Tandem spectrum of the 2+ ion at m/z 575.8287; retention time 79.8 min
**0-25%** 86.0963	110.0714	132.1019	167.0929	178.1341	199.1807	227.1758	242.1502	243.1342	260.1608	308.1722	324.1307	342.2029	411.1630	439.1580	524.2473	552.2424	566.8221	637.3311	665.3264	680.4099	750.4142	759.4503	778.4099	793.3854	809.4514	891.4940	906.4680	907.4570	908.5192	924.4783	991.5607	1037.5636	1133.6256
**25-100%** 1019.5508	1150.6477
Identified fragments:
132.1019: y1
260.1608: y2
680.4099: y6
809.4514: y7
924.4783: y8
1037.5636: y9
227.1758: b2
342.2029: b3
665.3264: b6
778.4099: b7
891.4940: b8
1019.5508: b9
242.1502: y2-H2O
243.1342: y2-NH3
906.4680: y8-H2O
907.4570: y8-NH3
199.1807: a2
637.3311: a6
750.4142: a7
991.5607: a9
566.8221: precursor-H2O²⁺
1150.6477: precursor
308.1722: int(GHI)
324.1307: int(EGH)
439.1580: int(DEGH)
86.0963: Imm-L/I
110.0714: Imm-H
Hits:
1. ILDEGHILQL (prob. 99%)
Chemical formula: C52H87N13O16
From protein: Hemicentin-1 (HMCN1, Q96RW7)
Protein positions: 2341-2350
Observed mass: 1149.643 Da
Stretches of unproven order: G5-H6

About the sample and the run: This one is from Homo sapiens. Conditions of this sample: run type: fraction series; strain: SK-N-MC expressing HLA-A*02:01; material: cells; health: Ewing sarcoma; treatment: untreated; extract: HLA class I peptides (bb7.2 immunoprecipitation); fraction: 8. The peptides were analyzed without enzymatic digestion. Acquired on Orbitrap Fusion.